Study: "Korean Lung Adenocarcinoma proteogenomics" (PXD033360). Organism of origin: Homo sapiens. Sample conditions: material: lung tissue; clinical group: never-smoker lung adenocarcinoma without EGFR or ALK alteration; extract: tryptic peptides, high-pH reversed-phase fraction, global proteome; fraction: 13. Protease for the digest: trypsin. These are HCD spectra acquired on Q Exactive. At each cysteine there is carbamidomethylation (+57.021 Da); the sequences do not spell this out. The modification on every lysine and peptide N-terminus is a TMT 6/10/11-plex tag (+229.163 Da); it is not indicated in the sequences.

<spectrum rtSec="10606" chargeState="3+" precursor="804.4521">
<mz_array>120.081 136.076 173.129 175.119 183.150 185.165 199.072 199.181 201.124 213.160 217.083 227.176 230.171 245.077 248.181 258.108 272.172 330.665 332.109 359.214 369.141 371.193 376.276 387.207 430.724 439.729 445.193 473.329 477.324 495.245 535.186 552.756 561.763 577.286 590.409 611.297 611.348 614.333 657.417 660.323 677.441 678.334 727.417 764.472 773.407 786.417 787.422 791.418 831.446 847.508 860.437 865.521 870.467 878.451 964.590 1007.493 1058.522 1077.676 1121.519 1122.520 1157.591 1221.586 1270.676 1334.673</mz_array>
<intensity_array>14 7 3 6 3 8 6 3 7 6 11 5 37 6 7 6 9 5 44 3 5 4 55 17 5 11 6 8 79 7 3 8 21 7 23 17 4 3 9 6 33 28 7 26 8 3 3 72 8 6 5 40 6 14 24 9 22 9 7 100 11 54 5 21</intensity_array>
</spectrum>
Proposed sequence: EM[Oxidation]ATISEDVIIVTSSLTK
Probability correct: 99%
Also possible: n/a
Molecular formula: C99[13C]8H185N21[15N]2O36S | Monoisotopic mass: 2410.3282 Da | Mass error: +2.6 ppm | Share of listed intensity explained: 80% | Cleavages seen: 16 of 17 | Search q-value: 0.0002 | Source protein: Coatomer subunit gamma-2 (COPG2, Q9UBF2) | Location: 94-111 | Residues the ladder does not order: M2-A3
Ion assignments:
mz,ion
173.129,int. IS-CO
185.165,int. VI-CO
199.072,int. SE-H2O
199.181,int. II-CO
201.124,int. IS
213.160,int. VI
217.083,int. SE
227.176,int. II
230.171,tag ion
245.077,int. ED
332.109,int. SED
359.214,b1
376.276,y1
445.193,int. ISED
477.324,y2
577.286,b3
590.409,y3
614.333,b4-CH4SO
660.323,b4-H2O
677.441,y4
678.334,b4
727.417,b5-CH4SO
764.472,y5
773.407,b5-H2O
791.418,b5
847.508,y6-H2O
860.437,b6-H2O
865.521,y6
878.451,b6
964.590,y7
1007.493,b7
1058.522,b8-CH4SO
1077.676,y8
1122.520,b8
1157.591,b9-CH4SO
1221.586,b9
1270.676,b10-CH4SO
1334.673,b10